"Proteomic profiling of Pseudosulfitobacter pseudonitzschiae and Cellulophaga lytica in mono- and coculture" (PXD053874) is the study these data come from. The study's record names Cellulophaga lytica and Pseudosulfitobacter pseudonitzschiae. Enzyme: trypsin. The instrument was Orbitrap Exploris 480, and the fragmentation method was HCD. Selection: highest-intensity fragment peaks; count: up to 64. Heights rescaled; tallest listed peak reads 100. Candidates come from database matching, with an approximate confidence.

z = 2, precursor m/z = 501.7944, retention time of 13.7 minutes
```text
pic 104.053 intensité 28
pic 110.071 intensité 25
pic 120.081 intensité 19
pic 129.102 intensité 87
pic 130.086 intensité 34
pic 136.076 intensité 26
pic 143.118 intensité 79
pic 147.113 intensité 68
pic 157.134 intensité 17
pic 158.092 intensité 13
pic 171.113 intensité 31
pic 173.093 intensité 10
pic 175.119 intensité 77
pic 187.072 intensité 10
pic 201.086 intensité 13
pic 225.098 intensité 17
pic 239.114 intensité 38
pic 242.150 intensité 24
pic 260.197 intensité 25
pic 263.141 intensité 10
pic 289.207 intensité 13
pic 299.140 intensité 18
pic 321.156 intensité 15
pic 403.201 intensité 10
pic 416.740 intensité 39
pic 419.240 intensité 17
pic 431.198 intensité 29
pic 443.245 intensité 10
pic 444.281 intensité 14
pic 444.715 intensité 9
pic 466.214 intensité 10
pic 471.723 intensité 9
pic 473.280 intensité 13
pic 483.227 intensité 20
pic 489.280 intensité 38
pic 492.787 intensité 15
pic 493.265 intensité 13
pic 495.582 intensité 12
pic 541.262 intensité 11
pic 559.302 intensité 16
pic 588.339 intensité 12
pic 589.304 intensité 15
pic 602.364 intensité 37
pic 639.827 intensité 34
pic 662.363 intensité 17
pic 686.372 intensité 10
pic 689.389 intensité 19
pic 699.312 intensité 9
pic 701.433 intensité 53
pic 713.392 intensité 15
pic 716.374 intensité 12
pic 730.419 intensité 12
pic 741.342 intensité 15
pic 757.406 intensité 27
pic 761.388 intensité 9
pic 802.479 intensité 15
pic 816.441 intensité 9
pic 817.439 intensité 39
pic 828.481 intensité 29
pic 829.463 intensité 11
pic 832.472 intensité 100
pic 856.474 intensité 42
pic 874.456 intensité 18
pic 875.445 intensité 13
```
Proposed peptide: GLMTRPTVK, 99%
Mods: none
Molecular formula: C43H79N13O12S
Monoisotopic mass: 1001.5692 Da
Precursor error: +5.0 ppm
Matched intensity: 44%
Protein match: Ergothioneine biosynthesis protein EgtB (Celly_3135, F0RDZ7)
Location: 89-97
Order not fixed by the main ion series: P6-T7
Assigned peaks:
```text
pic 104.053 intensité 28 = immonium M
pic 110.071 intensité 25 = ?
pic 120.081 intensité 19 = ?
pic 129.102 intensité 87 = y1-H2O
pic 130.086 intensité 34 = y1-NH3
pic 136.076 intensité 26 = ?
pic 143.118 intensité 79 = a2
pic 147.113 intensité 68 = y1
pic 157.134 intensité 17 = ?
pic 158.092 intensité 13 = ?
pic 171.113 intensité 31 = b2
pic 173.093 intensité 10 = ?
pic 175.119 intensité 77 = ?
pic 187.072 intensité 10 = ?
pic 201.086 intensité 13 = ?
pic 225.098 intensité 17 = ?
pic 239.114 intensité 38 = ?
pic 242.150 intensité 24 = ?
pic 260.197 intensité 25 = ?
pic 263.141 intensité 10 = ?
pic 289.207 intensité 13 = ?
pic 299.140 intensité 18 = ?
pic 321.156 intensité 15 = ?
pic 403.201 intensité 10 = b4
pic 416.740 intensité 39 = y7++
pic 419.240 intensité 17 = ?
pic 431.198 intensité 29 = ?
pic 443.245 intensité 10 = ?
pic 444.281 intensité 14 = y4
pic 444.715 intensité 9 = ?
pic 466.214 intensité 10 = ?
pic 471.723 intensité 9 = ?
pic 473.280 intensité 13 = y8++
pic 483.227 intensité 20 = ?
pic 489.280 intensité 38 = ?
pic 492.787 intensité 15 = prec-H2O++
pic 493.265 intensité 13 = ?
pic 495.582 intensité 12 = ?
pic 541.262 intensité 11 = ?
pic 559.302 intensité 16 = b5
pic 588.339 intensité 12 = ?
pic 589.304 intensité 15 = ?
pic 602.364 intensité 37 = ?
pic 639.827 intensité 34 = ?
pic 662.363 intensité 17 = ?
pic 686.372 intensité 10 = ?
pic 689.389 intensité 19 = ?
pic 699.312 intensité 9 = ?
pic 701.433 intensité 53 = y6
pic 713.392 intensité 15 = ?
pic 716.374 intensité 12 = ?
pic 730.419 intensité 12 = ?
pic 741.342 intensité 15 = ?
pic 757.406 intensité 27 = b7
pic 761.388 intensité 9 = ?
pic 802.479 intensité 15 = ?
pic 816.441 intensité 9 = ?
pic 817.439 intensité 39 = ?
pic 828.481 intensité 29 = a8
pic 829.463 intensité 11 = ?
pic 832.472 intensité 100 = y7
pic 856.474 intensité 42 = b8
pic 874.456 intensité 18 = ?
pic 875.445 intensité 13 = ?
```